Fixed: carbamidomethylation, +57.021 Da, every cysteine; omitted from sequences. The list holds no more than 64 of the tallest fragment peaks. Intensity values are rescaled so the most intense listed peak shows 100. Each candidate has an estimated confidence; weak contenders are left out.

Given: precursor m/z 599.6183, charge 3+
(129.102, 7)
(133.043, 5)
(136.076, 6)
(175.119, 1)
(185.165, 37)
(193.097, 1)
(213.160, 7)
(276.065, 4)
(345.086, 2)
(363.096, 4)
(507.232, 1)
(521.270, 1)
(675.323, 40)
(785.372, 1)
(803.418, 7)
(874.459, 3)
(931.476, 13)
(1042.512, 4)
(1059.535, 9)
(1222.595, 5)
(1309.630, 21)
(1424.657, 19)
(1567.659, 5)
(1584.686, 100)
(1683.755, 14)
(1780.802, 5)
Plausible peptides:
  LVCDSYQGAKPAACTR [99%]
Modifications: only the fixed ones
Mass error: -0.8 ppm
Matched intensity: 96%
Bond coverage: 12 of 15
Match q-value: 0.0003
Source protein: Gamma-interferon-inducible lysosomal thiol reductase (NEMVEDRAFT_v1g246231, A7SMR3)
Protein positions: 196-211
Residues whose order the peaks leave open: P11-A12, A13-T15
Matched peaks: 133.043: imm C(cam), 136.076: imm Y, 175.119: y(1), 185.165: a(2), 213.160: b(2), 276.065: int. CD, 345.086: int. CDS-18, 363.096: int. CDS, 507.232: y(4), 521.270: y(10)-18^2+, 675.323: y(6), 803.418: y(7), 874.459: y(8), 931.476: y(9), 1042.512: y(10)-17, 1059.535: y(10), 1222.595: y(11), 1309.630: y(12), 1424.657: y(13), 1567.659: y(14)-17, 1584.686: y(14), 1683.755: y(15)

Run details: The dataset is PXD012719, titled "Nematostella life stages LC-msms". Origin (species): Nematostella vectensis. The enzyme used for digestion was trypsin. Tandem mass spectra were obtained on Q Exactive. The peak lists were processed by MaxQuant, which moves fragments of known charge to their 1+ m/z.